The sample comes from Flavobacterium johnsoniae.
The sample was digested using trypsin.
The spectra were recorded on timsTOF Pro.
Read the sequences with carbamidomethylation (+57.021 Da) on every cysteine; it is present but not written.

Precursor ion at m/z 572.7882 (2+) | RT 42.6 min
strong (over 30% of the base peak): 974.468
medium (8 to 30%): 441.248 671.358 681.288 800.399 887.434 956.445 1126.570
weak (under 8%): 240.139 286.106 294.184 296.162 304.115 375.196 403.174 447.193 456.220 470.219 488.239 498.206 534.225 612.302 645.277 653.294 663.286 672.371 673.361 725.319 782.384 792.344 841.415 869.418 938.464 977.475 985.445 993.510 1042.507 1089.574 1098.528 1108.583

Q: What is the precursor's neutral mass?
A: It is 1143.562 Da, since (m/z − 1.00728) × 2 gives that value.

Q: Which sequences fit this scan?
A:
  GLSSEVMFFK: 0.99

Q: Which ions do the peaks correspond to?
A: 294.184 -> y(2), 441.248 -> y(3), 671.358 -> y(5), 800.399 -> y(6), 887.434 -> y(7), 974.468 -> y(8), 782.384 -> y(6)-H2O, 869.418 -> y(7)-H2O, 956.445 -> y(8)-H2O, 240.139 -> b(3)-H2O, 286.106 -> SSE-H2O internal, 304.115 -> SSE internal, 447.193 -> SEVM internal

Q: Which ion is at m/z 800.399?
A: The signal at m/z 800.399 corresponds to y(6), namely the last 6 residues (EVMFFK), charge 1+.

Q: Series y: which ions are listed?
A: y2, y3, y5, y6, y7 and y8.